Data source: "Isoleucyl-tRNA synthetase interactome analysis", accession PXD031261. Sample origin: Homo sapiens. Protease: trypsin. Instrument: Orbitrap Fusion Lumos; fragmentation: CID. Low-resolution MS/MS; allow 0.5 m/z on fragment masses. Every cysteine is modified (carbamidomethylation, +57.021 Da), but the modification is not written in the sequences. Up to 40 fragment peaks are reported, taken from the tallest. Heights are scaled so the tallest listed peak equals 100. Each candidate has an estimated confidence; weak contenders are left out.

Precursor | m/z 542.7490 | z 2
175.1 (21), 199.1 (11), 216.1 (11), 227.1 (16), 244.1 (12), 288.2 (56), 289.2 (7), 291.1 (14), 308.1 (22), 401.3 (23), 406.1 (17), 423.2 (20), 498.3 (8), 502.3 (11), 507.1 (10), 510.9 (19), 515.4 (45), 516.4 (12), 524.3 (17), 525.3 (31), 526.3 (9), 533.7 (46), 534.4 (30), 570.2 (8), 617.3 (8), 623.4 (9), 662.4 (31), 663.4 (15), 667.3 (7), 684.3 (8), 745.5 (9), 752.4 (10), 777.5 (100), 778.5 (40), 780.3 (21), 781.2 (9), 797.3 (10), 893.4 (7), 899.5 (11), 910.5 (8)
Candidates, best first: {"CM[+15.9949]DFNIIR": "99%"}
Modified residues: oxidation on M2; Formula: C45H73N13O14S2; Mass error: -0.6 ppm; Bonds covered: 6 of 7; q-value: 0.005; Residues the ladder does not order: C1-M2
Peak assignments: 175.1 [y1] | 288.2 [y2] | 401.3 [y3] | 515.4 [y4] | 662.4 [y5] | 777.5 [y6] | 308.1 [b2] | 423.2 [b3] | 570.2 [b4] | 684.3 [b5] | 797.3 [b6] | 910.5 [b7] | 498.3 [y4-NH3] | 291.1 [b2-NH3] | 406.1 [b3-NH3] | 667.3 [b5-NH3] | 780.3 [b6-NH3] | 893.4 [b7-NH3] | 533.7 [prec-H2O++] | 516.4 [y4 isotope] | 663.4 [y5 isotope] | 778.5 [y6 isotope] | 781.2 [b6-NH3 isotope]